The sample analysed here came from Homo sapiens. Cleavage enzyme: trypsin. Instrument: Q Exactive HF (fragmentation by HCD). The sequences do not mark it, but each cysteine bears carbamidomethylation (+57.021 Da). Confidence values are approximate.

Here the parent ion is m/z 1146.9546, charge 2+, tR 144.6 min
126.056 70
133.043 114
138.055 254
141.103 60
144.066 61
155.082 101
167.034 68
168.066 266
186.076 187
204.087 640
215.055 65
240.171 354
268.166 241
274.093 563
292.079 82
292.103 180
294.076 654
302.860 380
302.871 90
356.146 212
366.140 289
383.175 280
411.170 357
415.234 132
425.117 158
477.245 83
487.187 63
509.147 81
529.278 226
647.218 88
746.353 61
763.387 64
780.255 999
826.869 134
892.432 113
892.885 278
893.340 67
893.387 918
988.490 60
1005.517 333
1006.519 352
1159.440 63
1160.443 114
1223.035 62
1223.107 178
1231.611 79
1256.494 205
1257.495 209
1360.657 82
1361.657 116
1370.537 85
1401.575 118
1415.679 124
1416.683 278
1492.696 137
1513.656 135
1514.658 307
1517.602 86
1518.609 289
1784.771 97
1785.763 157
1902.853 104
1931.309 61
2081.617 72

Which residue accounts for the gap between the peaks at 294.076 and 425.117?
Taking the difference yields 131.041, in agreement with methionine (M), residue mass 131.040.

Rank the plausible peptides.
[Gln->pyro-Glu]-QMS[Phospho]VPGIFNPHEIPEEMCD - almost certain, 99%

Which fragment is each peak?
133.043 → Imm-C(cam)
268.166 → internal-PGI
294.076 → y2
356.146 → internal-PEE
411.170 → b4-H3PO4
415.234 → internal-PGIF
425.117 → y3
477.245 → internal-PHEI
487.187 → internal-PEEM
509.147 → b4
529.278 → internal-PGIFN
647.218 → internal-PEEMC
780.255 → y6
892.885 → y15^2
893.340 → y7
1159.440 → y9
1256.494 → y10
1257.495 → y10+i
1370.537 → y11
1415.679 → b13-H3PO4
1513.656 → b13
1517.602 → y12
1784.771 → y15
1785.763 → y15+i